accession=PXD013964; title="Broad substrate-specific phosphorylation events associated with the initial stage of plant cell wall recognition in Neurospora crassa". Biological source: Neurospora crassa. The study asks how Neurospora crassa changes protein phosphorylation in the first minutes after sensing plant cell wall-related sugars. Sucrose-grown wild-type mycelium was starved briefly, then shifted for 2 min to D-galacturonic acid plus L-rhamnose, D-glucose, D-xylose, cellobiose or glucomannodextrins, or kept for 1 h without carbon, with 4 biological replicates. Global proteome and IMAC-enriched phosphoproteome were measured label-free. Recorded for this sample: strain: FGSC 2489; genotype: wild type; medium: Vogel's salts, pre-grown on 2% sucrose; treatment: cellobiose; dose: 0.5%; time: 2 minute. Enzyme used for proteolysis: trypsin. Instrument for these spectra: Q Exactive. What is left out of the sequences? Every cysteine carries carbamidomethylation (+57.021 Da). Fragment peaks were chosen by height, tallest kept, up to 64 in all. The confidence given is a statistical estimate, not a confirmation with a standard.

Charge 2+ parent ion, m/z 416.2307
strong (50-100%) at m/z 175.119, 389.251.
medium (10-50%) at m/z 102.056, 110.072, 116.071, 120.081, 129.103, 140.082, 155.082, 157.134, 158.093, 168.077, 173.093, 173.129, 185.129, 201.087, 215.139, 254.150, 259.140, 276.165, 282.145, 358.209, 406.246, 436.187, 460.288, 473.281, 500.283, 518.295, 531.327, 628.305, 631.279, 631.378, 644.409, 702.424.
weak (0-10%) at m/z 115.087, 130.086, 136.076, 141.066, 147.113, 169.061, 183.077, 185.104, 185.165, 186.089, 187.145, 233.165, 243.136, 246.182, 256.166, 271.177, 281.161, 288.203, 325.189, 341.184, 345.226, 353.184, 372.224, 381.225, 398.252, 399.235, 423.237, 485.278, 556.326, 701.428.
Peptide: EALETLR
Estimated probability: 0.99
Other contenders: none
Modifications: none
Chemical formula: C35H62N10O13
Mass error: -3.5 ppm
Cleavages seen: 5 of 6
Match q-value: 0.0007
From protein: Small ribosomal subunit protein mS27 (mrp13, Q7RYW7)
Protein's organism: Neurospora crassa
Neutral mass: 830.447 Da
Residues the ladder does not order: E1-A2
Fragment annotation: 102.056 (a1) | 158.093 (y1-NH3) | 173.093 (a2) | 175.119 (y1) | 183.077 (b2-H2O) | 201.087 (b2) | 271.177 (y2-NH3) | 288.203 (y2) | 372.224 (y3-NH3) | 389.251 (y3) | 500.283 (y4-H2O) | 518.295 (y4) | 631.378 (y5)